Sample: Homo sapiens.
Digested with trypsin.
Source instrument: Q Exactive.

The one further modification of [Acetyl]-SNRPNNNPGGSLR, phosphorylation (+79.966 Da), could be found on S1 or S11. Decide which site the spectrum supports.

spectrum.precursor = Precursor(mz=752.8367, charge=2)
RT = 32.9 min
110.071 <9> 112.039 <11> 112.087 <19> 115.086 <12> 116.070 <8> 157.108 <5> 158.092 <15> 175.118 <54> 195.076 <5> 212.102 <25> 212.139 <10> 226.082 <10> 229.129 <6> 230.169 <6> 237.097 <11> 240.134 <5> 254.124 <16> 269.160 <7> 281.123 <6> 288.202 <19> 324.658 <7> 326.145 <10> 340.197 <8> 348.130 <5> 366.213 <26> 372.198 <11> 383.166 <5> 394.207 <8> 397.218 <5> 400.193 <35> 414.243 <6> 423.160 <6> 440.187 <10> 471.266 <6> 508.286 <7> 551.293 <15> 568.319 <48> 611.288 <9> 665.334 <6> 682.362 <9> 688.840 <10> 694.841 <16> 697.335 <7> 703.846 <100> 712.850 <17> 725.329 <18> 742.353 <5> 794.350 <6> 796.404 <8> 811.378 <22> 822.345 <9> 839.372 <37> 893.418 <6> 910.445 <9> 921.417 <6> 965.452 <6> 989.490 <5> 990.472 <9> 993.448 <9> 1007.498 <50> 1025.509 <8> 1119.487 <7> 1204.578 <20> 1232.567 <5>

Putting the modification on S11 matches b3 at 400.193, b6 at 725.329 and b7 at 839.372; putting it on S1 does not. The modification is on S11: [Acetyl]-SNRPNNNPGGS[Phospho]LR.

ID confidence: 0.99
Peak labels: 175.118 (y1 +R) | 288.202 (y2 +L) | 400.193 (b3 +[Acetyl]-SNR) | 611.288 (b5 +PN) | 725.329 (b6 +N) | 839.372 (b7 +N) | 993.448 (b9 +PG) | 157.108 (y1-H2O) | 158.092 (y1-NH3) | 414.243 (y4-H3PO4) | 471.266 (y5-H3PO4) | 568.319 (y6-H3PO4) | 682.362 (y7-H3PO4) | 796.404 (y8-H3PO4) | 910.445 (y9-H3PO4) | 1007.498 (y10-H3PO4) | 226.082 (b2-H2O) | 383.166 (b3-NH3) | 822.345 (b7-NH3) | 1119.487 (b11-H3PO4) | 1232.567 (b12-H3PO4) | 372.198 (a3) | 697.335 (a6) | 811.378 (a7) | 965.452 (a9) | 703.846 (prec-H3PO4++) | 212.102 (int(PN)) | 326.145 (int(PNN)) | 440.187 (int(PNNN)) | 112.087 (Imm-R-NH3)